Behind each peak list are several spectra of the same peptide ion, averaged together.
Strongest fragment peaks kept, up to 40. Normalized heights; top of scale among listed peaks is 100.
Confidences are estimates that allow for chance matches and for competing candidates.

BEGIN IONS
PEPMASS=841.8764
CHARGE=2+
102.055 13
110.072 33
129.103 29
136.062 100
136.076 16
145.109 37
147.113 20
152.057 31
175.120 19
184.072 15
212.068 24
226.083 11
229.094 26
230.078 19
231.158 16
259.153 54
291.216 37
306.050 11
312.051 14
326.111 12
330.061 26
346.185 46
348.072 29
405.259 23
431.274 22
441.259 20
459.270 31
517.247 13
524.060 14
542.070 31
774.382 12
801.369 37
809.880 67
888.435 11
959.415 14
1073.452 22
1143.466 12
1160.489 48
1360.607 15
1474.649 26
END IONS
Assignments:
175.120,y1
517.247,y4
259.153,b1
346.185,b2
459.270,b3
774.382,b6
888.435,b7
959.415,y8-CH4SO
1073.452,y9-CH4SO
1160.489,y10-CH4SO
1360.607,y12-CH4SO
441.259,b3-H2O
231.158,a1
431.274,a3
809.880,parent-CH4SO(2+)
145.109,whole tag
First choice: (itraq4)-NSISNNNMM(ox)NNNR (prob. 0.55); (itraq4)-NSISNNNM(ox)MNNNR (prob. 0.45)
The site of the modification is ambiguous.

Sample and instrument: This one is from Plasmodium falciparum. Fragment ions were generated by HCD.